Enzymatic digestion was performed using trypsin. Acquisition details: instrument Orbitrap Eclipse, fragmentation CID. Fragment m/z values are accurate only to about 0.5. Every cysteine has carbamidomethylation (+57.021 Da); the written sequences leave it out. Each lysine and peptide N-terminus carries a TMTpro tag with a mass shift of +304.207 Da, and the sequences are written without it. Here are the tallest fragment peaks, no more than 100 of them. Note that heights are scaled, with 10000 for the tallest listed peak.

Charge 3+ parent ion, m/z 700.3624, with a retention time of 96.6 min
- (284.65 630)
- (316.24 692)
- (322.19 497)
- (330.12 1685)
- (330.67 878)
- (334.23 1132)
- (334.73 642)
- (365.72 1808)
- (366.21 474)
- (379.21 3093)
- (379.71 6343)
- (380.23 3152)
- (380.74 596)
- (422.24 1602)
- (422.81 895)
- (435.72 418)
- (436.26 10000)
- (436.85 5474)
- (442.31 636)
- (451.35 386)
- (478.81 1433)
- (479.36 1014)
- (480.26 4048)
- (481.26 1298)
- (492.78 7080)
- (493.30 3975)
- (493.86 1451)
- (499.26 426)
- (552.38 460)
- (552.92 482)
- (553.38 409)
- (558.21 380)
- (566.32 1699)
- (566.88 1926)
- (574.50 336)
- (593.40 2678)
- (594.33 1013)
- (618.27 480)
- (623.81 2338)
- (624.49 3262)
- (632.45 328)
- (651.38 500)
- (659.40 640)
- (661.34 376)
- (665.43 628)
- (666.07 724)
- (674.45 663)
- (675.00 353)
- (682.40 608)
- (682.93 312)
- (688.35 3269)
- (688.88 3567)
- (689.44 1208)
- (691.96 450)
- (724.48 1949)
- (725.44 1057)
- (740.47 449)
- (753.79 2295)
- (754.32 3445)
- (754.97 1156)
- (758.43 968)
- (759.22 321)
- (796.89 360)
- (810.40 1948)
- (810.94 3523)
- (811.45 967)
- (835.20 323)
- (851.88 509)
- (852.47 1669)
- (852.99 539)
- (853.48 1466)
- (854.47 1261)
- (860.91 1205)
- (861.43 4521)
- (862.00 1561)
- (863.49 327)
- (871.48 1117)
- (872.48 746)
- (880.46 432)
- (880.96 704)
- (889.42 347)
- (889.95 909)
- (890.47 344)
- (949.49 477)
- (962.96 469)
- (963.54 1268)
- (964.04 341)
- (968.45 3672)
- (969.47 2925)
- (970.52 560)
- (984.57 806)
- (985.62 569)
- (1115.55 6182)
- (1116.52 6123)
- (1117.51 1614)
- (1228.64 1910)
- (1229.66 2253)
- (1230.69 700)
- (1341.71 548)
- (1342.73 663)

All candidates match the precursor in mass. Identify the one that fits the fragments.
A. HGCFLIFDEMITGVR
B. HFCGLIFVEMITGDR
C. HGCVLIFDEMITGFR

Option C. The matched b and y ions number 5 for A, 3 for B and 29 for C.

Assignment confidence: 0.99
Assigned peaks:
ion	m/z
b5(2+)	436.26
b6(2+)	492.78
b4(2+)	379.71
y9	1115.55
b12(2+)	861.43
y4	480.26
y8	968.45
b10(2+)	754.32
b9(2+)	688.35
y3	379.21
y5	593.40
b8(2+)	623.81
y6	724.48
b11(2+)	810.40
y10	1228.64
b7(2+)	566.32
b3(2+)	330.12
y4 iso1	481.26
b5	871.48
y6 iso1	725.44
y5 iso1	594.33
b4	758.43
b13(2+)	889.95
b6	984.57
b5 iso1	872.48
b3	659.40
b1	442.31
b6 iso1	985.62
y11	1341.71
y2	322.19
b14(2+)	962.96
b4-H2O	740.47
b2	499.26